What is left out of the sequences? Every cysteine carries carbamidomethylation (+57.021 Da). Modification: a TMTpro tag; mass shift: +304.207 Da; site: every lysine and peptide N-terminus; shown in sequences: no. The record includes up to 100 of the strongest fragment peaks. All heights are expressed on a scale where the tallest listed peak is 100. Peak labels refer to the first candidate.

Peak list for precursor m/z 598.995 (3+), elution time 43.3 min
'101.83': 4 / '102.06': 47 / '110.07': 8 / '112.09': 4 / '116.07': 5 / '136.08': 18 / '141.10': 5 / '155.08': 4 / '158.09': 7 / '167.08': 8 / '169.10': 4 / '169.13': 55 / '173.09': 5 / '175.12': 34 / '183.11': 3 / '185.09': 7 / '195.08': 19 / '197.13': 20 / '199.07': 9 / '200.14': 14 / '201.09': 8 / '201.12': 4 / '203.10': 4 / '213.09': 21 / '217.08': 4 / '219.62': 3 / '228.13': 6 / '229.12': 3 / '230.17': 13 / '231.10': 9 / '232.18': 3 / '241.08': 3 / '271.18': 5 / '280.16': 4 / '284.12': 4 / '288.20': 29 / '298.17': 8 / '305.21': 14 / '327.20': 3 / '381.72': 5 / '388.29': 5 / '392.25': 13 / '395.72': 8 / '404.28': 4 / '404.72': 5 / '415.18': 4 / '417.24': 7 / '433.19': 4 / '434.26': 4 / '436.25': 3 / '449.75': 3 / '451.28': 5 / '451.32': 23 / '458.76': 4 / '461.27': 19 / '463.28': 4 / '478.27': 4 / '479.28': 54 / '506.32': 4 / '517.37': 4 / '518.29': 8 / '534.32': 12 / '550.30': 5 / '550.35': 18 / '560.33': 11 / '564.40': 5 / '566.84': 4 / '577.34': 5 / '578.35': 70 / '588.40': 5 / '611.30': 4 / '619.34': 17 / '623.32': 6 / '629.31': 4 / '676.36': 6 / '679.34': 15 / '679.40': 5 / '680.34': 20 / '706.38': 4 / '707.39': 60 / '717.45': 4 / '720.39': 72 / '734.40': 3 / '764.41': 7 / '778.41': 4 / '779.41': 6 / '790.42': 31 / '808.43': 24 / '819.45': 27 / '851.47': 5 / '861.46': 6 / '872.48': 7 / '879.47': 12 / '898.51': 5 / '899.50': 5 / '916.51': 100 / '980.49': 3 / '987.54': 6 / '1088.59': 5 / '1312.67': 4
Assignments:
immonium E	102.06
immonium R-17	112.09
internal AP-28	141.10
internal TA-18	155.08
y1-17	158.09
internal AP	169.10
internal PV-28	169.13
internal TA	173.09
y1	175.12
internal VT-18	183.11
internal TT-18	185.09
internal PV	197.13
internal VT	201.12
internal TT	203.10
internal ET-18	213.09
internal VE	229.12
internal ET	231.10
y2-17	271.18
internal PVT-18	280.16
y2	288.20
internal PVT	298.17
intact tag	305.21
b1	392.25
y3	417.24
internal TTTE	433.19
y8-18^2	449.75
a2	451.28
y8^2	458.76
b2-18	461.27
b2	479.28
y4	518.29
a3	550.35
b3-18	560.33
b3	578.35
y5	619.34
internal PVTTTE	629.31
a4	679.40
b4	707.39
y6	720.39
b5-18	790.42
b5	808.43
y7	819.45
b6-18	861.46
b6	879.47
y8	916.51
y9	987.54
y10	1088.59
Suggested sequence: SSVETAPVTTTEIR, 99%
Formula: C70[13C]7H132N18[15N]2O28
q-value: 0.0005
Neutral mass: 1793.963 Da

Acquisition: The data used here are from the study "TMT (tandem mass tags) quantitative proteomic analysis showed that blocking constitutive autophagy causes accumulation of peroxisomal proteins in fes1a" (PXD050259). Organism(s): Arabidopsis thaliana. Sample details: material: seedlings; medium: MS solid medium. The digestion used trypsin. Spectra from Q Exactive HF, fragmentation method HCD.